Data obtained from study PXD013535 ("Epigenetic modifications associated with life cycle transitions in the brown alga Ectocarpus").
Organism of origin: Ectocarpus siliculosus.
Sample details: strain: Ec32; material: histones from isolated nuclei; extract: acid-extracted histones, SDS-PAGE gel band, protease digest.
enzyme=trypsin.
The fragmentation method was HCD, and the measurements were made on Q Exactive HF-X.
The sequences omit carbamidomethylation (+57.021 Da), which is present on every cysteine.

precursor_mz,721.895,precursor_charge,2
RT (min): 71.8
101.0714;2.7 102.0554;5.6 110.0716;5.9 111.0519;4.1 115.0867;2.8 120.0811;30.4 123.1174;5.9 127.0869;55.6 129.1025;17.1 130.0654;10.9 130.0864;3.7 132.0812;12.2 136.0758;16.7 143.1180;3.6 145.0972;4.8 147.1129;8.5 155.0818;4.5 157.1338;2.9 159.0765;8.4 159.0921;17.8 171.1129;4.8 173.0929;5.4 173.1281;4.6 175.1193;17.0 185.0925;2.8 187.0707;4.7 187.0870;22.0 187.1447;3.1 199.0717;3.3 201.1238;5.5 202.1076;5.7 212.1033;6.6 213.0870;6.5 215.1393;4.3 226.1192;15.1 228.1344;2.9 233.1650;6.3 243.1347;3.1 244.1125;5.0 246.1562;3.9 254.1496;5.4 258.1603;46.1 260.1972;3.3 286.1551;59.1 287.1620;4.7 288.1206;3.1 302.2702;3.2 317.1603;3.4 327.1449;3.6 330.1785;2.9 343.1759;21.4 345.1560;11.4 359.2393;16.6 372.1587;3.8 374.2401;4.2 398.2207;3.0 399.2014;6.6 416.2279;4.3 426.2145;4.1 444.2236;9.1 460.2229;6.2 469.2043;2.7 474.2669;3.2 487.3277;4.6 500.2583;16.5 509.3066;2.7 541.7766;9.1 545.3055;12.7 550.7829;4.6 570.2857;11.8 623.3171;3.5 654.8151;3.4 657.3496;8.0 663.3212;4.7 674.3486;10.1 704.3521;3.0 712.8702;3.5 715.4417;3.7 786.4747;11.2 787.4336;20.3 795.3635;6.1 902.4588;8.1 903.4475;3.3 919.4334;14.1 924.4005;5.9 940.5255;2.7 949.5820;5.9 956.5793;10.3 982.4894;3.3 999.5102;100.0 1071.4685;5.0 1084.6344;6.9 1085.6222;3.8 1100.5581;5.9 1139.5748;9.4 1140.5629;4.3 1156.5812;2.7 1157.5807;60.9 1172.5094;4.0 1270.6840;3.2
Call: ATGEGAGLGEILNLK, probability 90%
Monoisotopic mass: 1441.7777 Da; Organism: Ectocarpus siliculosus; Observed mass: 1441.775 Da
Explained peaks: 147.1129 y1, 260.1972 y2, 374.2401 y3, 487.3277 y4, 786.4747 y7, 956.5793 y9, 1084.6344 y11, 1270.6840 y13, 173.0929 b2, 129.1025 y1-H2O, 130.0864 y1-NH3, 155.0818 b2-H2O, 212.1033 b3-H2O, 469.2043 b6-H2O, 145.0972 a2, 102.0554 immonium E
Likely co-fragmented peptide: VWGTPDLEADLAR/2 at m/z 721.87, with 175.1193 y1, 246.1562 y2, 286.1551 b2, 343.1759 b3, 359.2393 y3, 444.2236 b4, 474.2669 y4, 545.3055 y5, 674.3486 y6, 787.4336 y7, 902.4588 y8, 999.5102 y9, 1100.5581 y10, 1157.5807 y11